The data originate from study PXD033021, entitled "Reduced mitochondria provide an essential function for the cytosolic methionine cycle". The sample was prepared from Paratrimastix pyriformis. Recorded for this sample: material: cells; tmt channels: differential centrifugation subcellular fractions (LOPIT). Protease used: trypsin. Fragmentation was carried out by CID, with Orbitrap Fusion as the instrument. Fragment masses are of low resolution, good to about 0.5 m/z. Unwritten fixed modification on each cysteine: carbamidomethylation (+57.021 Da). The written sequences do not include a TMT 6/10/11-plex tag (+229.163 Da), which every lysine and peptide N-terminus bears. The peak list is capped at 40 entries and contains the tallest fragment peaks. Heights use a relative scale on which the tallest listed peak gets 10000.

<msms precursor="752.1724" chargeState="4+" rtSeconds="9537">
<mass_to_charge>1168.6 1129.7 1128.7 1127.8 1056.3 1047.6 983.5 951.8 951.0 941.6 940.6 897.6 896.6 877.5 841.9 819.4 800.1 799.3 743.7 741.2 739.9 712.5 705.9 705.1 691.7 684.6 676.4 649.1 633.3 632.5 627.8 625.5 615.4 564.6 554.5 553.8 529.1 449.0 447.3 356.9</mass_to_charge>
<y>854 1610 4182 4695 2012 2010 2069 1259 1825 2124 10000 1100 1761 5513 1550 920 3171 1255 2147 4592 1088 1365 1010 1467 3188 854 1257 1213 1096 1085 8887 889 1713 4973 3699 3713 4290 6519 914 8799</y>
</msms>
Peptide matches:
* IEVLEADGAPALTDGAFPLPSPPAAK: 90%
Chemical formula: C132[13C]8H223N29[15N]2O41
Monoisotopic mass: 3004.6527 Da
Error: +2.6 ppm
Matched intensity: 39%
Cleavages seen: 10 of 25
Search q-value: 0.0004
Protein: Ubiquitin-like domain-containing protein (PAPYR_2218, A0ABQ8UPV4)
Location: 403-428
Protein's organism: Paratrimastix pyriformis
Neutral mass: 3004.660 Da
Stretches of unproven order: I1-L4, E5-A9, P10-L12, T13-D14, A16-F17, P18-L19, P20-S21, P23-A24, A25-K26
Peak labels:
356.9 y5 2+
449.0 y7 2+
1127.8 b9
1128.7 b9 isotope
553.8 y9 2+
691.7 y12 2+
896.6 y7
615.4 y4
841.9 b15 2+
705.1 b12 2+
712.5 y5
799.3 y6 or y14 2+
897.6 y7 isotope
739.9 y13-H2O 2+
447.3 y2
684.6 b4